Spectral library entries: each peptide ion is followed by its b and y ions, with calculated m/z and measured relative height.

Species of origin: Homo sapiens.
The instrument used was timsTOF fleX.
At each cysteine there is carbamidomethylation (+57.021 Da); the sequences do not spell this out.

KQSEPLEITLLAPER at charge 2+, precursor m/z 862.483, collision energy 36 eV
(472.251 : 50) y4
(473.235 : 98) b4
(683.372 : 100) b6
(799.467 : 22) y7
(912.551 : 90) y8
(925.499 : 22) b8
(1251.731 : 100) y11
(1252.715 : 73) b11

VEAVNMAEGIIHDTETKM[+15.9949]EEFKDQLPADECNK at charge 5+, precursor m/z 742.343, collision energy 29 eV
(665.256 : 81) y5
(736.293 : 64) y6
(833.346 : 100) y7
(1127.577 : 40) b11
(1189.515 : 43) y10

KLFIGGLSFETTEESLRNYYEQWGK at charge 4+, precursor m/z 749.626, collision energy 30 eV
(389.255 : 36) b3
(482.287 : 50) b9^2+
(502.339 : 29) b4
(518.272 : 26) y4
(546.808 : 40) b10^2+
(597.332 : 42) b11^2+
(616.382 : 16) b6
(647.315 : 35) y5
(722.354 : 55) y11^2+
(729.466 : 88) b7
(786.876 : 100) y12^2+
(810.378 : 53) y6
(816.498 : 88) b8
(820.414 : 25) b15^2+
(851.397 : 50) y13^2+
(901.921 : 60) y14^2+
(952.445 : 39) y15^2+
(963.566 : 16) b9
(973.441 : 29) y7
(1016.966 : 61) y16^2+
(1090.500 : 50) y17^2+
(1092.609 : 29) b10
(1093.560 : 27) b19^2+
(1134.016 : 18) y18^2+
(1193.656 : 32) b11
(1303.642 : 41) b22^2+

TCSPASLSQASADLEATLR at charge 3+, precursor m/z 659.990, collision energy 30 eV
(288.203 : 61) y2
(349.118 : 42) b3
(389.251 : 33) y3
(460.288 : 56) y4
(488.259 : 58) y9^2+
(517.208 : 60) b5
(587.807 : 64) y11^2+
(589.330 : 48) y5
(604.240 : 53) b6
(631.323 : 6) y12^2+
(702.414 : 28) y6
(717.324 : 100) b7
(804.356 : 47) b8
(815.426 : 78) y16^2+
(817.441 : 45) y7
(858.942 : 60) y17^2+
(888.479 : 40) y8
(932.414 : 28) b9
(975.511 : 42) y9
(1003.451 : 40) b10
(1046.548 : 30) y10
(1161.521 : 16) b12
(1174.606 : 33) y11
(1261.638 : 51) y12
(1276.547 : 12) b13
(1374.722 : 37) y13

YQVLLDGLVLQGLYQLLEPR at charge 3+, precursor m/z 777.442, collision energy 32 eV
(272.172 : 49) y2
(401.214 : 95) y3
(504.282 : 51) b4
(514.298 : 100) y4
(617.366 : 70) b5
(627.382 : 59) y5
(755.441 : 54) y6
(789.414 : 47) b7
(902.498 : 46) b8
(918.504 : 88) y7
(1001.567 : 51) b9
(1031.588 : 58) y8
(1088.610 : 56) y9
(1114.651 : 30) b10
(1216.668 : 40) y10
(1412.815 : 31) b13

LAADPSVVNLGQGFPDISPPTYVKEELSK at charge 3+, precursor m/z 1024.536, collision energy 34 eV
(371.193 : 52) b4
(605.314 : 45) y5
(645.851 : 67) y11^2+
(654.346 : 53) b7
(689.367 : 10) y12^2+
(745.909 : 56) y13^2+
(851.949 : 74) y15^2+
(867.457 : 89) b9
(925.483 : 90) y16^2+
(980.541 : 100) b10
(1160.097 : 32) y21^2+
(1209.631 : 51) y22^2+
(1351.208 : 70) y25^2+
(1377.726 : 32) y12
(1408.721 : 98) y26^2+
(1444.240 : 40) y27^2+
(1694.875 : 62) b17

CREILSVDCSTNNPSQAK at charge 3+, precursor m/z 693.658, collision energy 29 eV
(336.679 : 83) b5^2+
(379.693 : 32) y7^2+
(429.729 : 83) b7^2+
(446.182 : 44) b3
(487.242 : 56) b8^2+
(530.293 : 50) y5
(553.748 : 88) y10^2+
(559.266 : 54) b4
(567.258 : 61) b9^2+
(611.262 : 42) y11^2+
(644.336 : 65) y6
(661.297 : 45) b11^2+
(672.350 : 44) b5
(718.319 : 10) b12^2+
(758.379 : 50) y7
(759.382 : 62) b6
(775.340 : 84) b13^2+
(858.450 : 57) b7
(859.427 : 100) y8
(931.412 : 50) b16^2+
(946.459 : 37) y9
(966.931 : 61) b17^2+
(973.477 : 49) b8
(1106.490 : 8) y10
(1133.508 : 58) b9
(1221.516 : 27) y11

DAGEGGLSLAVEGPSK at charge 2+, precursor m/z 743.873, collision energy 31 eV
(373.135 : 83) b4
(388.219 : 87) y4
(487.178 : 100) b6
(517.262 : 68) y5
(600.262 : 30) b7
(616.330 : 33) y6
(687.367 : 38) y7
(800.378 : 75) b9
(800.451 : 32) y8
(871.416 : 63) b10
(887.483 : 68) y9
(1057.589 : 79) y11
(1099.527 : 75) b12
(1114.610 : 63) y12

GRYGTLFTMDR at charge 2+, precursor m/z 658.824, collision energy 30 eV
(648.346 : 100) b6
(669.302 : 91) y5
(896.462 : 80) b8
(940.456 : 73) y8
(1027.503 : 18) b9
(1142.530 : 47) b10

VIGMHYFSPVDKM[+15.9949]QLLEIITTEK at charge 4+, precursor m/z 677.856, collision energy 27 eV
(352.713 : 54) y6^2+
(478.251 : 100) y4
(516.752 : 59) b9^2+
(530.318 : 32) y9^2+
(566.286 : 40) b10^2+
(591.335 : 33) y5
(667.865 : 54) y11^2+
(701.344 : 38) b6
(704.419 : 10) y6
(789.426 : 35) y13^2+
(825.394 : 16) b14^2+
(833.461 : 53) y7
(838.961 : 30) y14^2+
(848.412 : 43) b7
(881.936 : 40) b15^2+
(887.487 : 27) y15^2+
(931.003 : 22) y16^2+
(935.444 : 46) b8
(938.478 : 24) b16^2+
(946.546 : 9) y8
(1003.000 : 66) b17^2+
(1004.537 : 32) y17^2+
(1059.630 : 7) y9
(1086.069 : 30) y18^2+

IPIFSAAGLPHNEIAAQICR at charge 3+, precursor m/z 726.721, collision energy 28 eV
(324.228 : 28) b3
(335.150 : 13) y2
(471.297 : 29) b4
(552.814 : 25) b11^2+
(576.292 : 22) y4
(629.366 : 35) b6
(647.329 : 5) y5
(654.828 : 39) y11^2+
(674.356 : 30) b13^2+
(700.403 : 16) b7
(711.370 : 21) y12^2+
(718.366 : 27) y6
(730.898 : 43) b14^2+
(739.880 : 50) y13^2+
(757.424 : 26) b8
(775.399 : 21) y14^2+
(810.917 : 33) y15^2+
(831.451 : 22) y7
(854.433 : 48) y16^2+
(870.508 : 19) b9
(927.968 : 70) y17^2+
(960.493 : 19) y8
(984.510 : 100) y18^2+
(1033.036 : 30) y19^2+
(1074.536 : 16) y9
(1218.663 : 13) b12
(1308.648 : 18) y11

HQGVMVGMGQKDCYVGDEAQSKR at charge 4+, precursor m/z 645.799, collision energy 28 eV
(422.215 : 69) b4
(495.254 : 70) y9^2+
(589.342 : 100) y5
(714.813 : 47) b13^2+
(718.384 : 52) y6
(796.344 : 40) b14^2+
(833.411 : 81) y7
(890.433 : 31) y8
(1031.943 : 32) b19^2+